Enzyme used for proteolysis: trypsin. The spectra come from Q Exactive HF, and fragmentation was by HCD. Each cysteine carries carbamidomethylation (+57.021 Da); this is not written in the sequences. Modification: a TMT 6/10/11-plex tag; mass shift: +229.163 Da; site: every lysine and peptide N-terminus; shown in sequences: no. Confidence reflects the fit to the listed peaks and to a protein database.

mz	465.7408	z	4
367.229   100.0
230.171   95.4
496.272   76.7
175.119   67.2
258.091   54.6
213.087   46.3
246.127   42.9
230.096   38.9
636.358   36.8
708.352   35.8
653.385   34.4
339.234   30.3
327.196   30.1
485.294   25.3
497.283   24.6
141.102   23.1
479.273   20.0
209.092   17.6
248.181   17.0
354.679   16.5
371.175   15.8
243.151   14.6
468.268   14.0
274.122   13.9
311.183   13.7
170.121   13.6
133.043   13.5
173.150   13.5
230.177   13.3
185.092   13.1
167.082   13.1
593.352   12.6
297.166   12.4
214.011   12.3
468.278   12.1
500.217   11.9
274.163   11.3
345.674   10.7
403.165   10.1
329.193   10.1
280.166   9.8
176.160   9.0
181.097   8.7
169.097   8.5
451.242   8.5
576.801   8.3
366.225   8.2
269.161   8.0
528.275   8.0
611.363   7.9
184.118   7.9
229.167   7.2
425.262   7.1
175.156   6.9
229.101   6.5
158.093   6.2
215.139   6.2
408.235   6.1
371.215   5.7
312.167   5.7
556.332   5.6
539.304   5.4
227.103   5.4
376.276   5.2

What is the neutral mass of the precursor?
By the relation M = (m/z − 1.00728) × 4, M is 1858.934 Da.

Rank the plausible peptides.
1. HEPDPCLEPAPGRR	0.99

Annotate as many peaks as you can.
133.043 [imm(C(cam))]; 141.102 [int PA-CO]; 158.093 [y1-NH3]; 169.097 [int PA]; 175.119 [y1]; 184.118 [b1++]; 185.092 [int PD-CO]; 209.092 [int EP-H2O]; 213.087 [int PD]; 227.103 [int EP]; 230.096 [int PC-CO]; 230.171 [tag ion]; 243.151 [y4++]; 246.127 [int CL-CO]; 258.091 [int PC]; 274.122 [int CL]; 297.166 [b3++]; 311.183 [int PGR]; 327.196 [y6++]; 339.234 [a1]; 345.674 [b4-H2O++]; 354.679 [b4++]; 367.229 [b1]; 371.175 [int PCL]; 371.215 [y3-NH3]; 403.165 [int CLE]; 468.268 [y4-NH3]; 468.278 [a2]; 479.273 [int PAPGR]; 485.294 [y4]; 496.272 [b2]; 500.217 [int PCLE]; 528.275 [y9++]; 539.304 [y5-NH3]; 556.332 [y5]; 576.801 [y10++]; 636.358 [y6-NH3]; 653.385 [y6]; 708.352 [b4]

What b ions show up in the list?
b1, b2, b3 and b4.

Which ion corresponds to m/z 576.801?
Ion: y10++. m/z: 576.801. Corresponds to the last 10 residues (PCLEPAPGRR), charge 2+.

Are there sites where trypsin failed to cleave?
1: after R13.